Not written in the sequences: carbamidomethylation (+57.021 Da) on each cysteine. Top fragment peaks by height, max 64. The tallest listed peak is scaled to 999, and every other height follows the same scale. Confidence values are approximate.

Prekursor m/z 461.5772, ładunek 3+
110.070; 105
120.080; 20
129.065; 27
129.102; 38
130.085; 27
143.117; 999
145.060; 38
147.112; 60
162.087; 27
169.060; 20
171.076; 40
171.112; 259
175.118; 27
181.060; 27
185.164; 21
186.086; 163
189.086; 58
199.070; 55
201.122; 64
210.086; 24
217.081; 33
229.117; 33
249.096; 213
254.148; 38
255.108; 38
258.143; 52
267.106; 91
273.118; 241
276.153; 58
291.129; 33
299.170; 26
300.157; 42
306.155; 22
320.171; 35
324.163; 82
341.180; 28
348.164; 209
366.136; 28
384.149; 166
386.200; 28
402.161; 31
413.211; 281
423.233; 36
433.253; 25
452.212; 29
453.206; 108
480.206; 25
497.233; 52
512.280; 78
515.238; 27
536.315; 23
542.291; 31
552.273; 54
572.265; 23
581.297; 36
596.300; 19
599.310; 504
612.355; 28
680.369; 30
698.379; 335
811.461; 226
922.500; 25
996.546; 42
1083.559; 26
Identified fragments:
- 147.11: y1
- 276.15: y2
- 413.21: y3
- 512.28: y4
- 599.31: y5
- 698.38: y6
- 811.46: y7
- 996.55: y9
- 542.29: y10++
- 171.11: b2
- 300.16: b3
- 572.27: b6
- 129.10: y1-H2O
- 130.09: y1-NH3
- 258.14: y2-H2O
- 581.30: y5-H2O
- 680.37: y6-H2O
- 341.18: y6-NH3++
- 922.50: y8-NH3
- 143.12: a2
- 145.06: SG internal
- 186.09: GQ internal
- 189.09: ES-CO internal
- 199.07: ES-H2O internal
- 201.12: VE-CO internal
- 217.08: ES internal
- 229.12: VE internal
- 249.10: HE-H2O internal
- 255.11: SGQ-H2O internal
- 267.11: HE internal
- 273.12: SGQ internal
- 299.17: GQL internal
- 306.16: SVH-H2O internal
- 324.16: SVH internal
- 386.20: SGQL internal
- 402.16: ESGQ internal
- 423.23: VSVH internal
- 453.21: SVHE internal
- 110.07: immonium H
Plausible peptides:
1. AVESGQLVSVHEK, probability 99%
Formula: C59H99N17O21; Theoretical neutral mass: 1381.7201 Da; Precursor error: -7.5 ppm; Bond coverage: 10 of 12; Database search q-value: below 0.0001; Protein match: rRNA-processing protein UTP23 homolog (UTP23, Q9BRU9); Residues: 160-172; Observed mass: 1381.710 Da

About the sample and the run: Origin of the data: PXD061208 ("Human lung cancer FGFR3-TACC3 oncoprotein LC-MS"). The sample under study is from Homo sapiens. Sample conditions: strain: A549; material: cell lysate immunoprecipitate; extract: anti-FLAG immunoprecipitation. Proteolysis: trypsin. The measurements used Orbitrap Exploris 480 as the mass spectrometer and HCD for fragmentation.